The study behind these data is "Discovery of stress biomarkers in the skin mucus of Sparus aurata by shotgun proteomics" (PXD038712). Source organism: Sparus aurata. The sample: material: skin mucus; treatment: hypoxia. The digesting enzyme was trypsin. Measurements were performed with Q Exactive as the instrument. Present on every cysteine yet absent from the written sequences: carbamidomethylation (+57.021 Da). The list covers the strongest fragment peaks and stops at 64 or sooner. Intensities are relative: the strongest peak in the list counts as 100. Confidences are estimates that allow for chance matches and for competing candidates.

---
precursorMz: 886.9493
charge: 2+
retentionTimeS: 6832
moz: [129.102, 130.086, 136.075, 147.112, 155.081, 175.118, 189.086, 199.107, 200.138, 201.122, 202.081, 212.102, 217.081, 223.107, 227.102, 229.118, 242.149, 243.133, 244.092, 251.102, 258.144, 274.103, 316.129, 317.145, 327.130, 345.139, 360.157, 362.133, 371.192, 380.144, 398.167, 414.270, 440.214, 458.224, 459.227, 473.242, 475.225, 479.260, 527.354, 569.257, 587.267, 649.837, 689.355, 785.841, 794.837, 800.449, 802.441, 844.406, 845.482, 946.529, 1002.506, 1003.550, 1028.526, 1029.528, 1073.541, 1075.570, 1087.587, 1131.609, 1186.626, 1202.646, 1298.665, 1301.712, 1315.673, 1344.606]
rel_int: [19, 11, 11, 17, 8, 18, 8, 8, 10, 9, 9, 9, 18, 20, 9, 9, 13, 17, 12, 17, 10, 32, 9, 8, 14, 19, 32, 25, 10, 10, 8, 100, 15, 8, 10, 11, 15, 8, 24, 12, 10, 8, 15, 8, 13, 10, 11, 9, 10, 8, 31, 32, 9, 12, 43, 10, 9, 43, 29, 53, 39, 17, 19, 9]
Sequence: SEGALELADSSADLPGLK (99%)
Chemical formula: C75H125N19O30; Monoisotopic mass: 1771.8840 Da; Error: +0.0 ppm; Explained intensity: 47%; Bonds covered: 11 of 17; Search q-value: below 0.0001; Protein match: tRNA (cytosine(34)-C(5))-methyltransferase (NSUN2, A0A671UYM9); Residues: 328-345; Neutral mass: 1771.884 Da; Order not fixed by the main ion series: S1-E2, D9-S10, S11-D13, P15-L17
Peaks accounted for:
147.112 y1
414.270 y4
527.354 y5
800.449 y8
1002.506 y10
1073.541 y11
1186.626 y12
1315.673 y13
217.081 b2
274.103 b3
345.139 b4
458.224 b5
587.267 b6
129.102 y1-H2O
130.086 y1-NH3
327.130 b4-H2O
440.214 b5-H2O
569.257 b6-H2O
189.086 a2
317.145 a4
155.081 internal PG
201.122 internal DL-CO
229.118 internal DL
242.149 internal GAL
243.133 internal LE
371.192 internal EGAL